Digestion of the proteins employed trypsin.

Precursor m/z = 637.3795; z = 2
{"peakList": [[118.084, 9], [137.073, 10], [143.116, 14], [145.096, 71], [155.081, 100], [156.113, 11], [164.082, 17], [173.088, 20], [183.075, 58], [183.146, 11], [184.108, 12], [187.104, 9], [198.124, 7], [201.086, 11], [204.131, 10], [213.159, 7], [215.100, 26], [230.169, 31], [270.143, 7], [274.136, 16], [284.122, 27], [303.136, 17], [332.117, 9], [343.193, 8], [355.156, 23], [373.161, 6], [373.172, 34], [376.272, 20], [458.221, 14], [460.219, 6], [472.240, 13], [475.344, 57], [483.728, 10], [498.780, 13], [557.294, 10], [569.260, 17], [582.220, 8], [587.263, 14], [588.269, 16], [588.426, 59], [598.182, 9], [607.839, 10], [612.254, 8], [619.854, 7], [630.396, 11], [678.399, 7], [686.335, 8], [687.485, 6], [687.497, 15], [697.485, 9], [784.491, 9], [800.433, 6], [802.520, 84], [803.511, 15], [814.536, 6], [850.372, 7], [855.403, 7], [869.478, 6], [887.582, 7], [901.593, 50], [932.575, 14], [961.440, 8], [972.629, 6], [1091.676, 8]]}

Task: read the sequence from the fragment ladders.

From precursor m/z 637.3795 and charge 2+, the neutral mass comes to 1272.744 Da.

y-ion series, C-terminus onward, starting at 19.018 (water plus a proton):
y1 376.272: +357.254 = K(+229.16)
y2 475.344: +99.072 = V
y3 588.426: +113.082 = L/I
y4 687.497: +99.071 = V
y5 802.520: +115.023 = D
y6 901.593: +99.073 = V
y7 972.629: +71.036 = A
Whole peptide (MH+) minus the last y ion: 301.12 = tentatively D + W, order unknown

Reading the b ions from the N-terminus, with a proton (1.007) as the start:
b2 201.086: +200.079 = tentatively A + E, order unknown
b4 373.172: +172.086 = tentatively A + T, order unknown
b5 472.240: +99.068 = V
b6 587.263: +115.023 = D
b7 686.335: +99.072 = V
Subtracting water and the last b ion from MH+: 569.41 = a gap that this step does not resolve

Joining the ladders at b 201.086 and y 972.629: 101.04 = T

The steps fix <200.079>TAVDVLVK(tmt), where a mass stands for residues that they leave open. Each L may be isoleucine.

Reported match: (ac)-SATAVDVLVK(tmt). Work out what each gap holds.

200.079 = (ac)-SA (calculated 200.080)
Calculated mass 1272.749 Da; observed 1272.744 Da.

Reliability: 0.99
Ions assigned: 376.272 y1 | 475.344 y2 | 588.426 y3 | 687.497 y4 | 802.520 y5 | 901.593 y6 | 972.629 y7 | 201.086 b2 | 373.172 b4 | 472.240 b5 | 587.263 b6 | 686.335 b7 | 183.075 b2-H2O | 284.122 b3-H2O | 355.156 b4-H2O | 569.260 b6-H2O | 274.136 a3 | 213.159 internal VL | 230.169 whole tag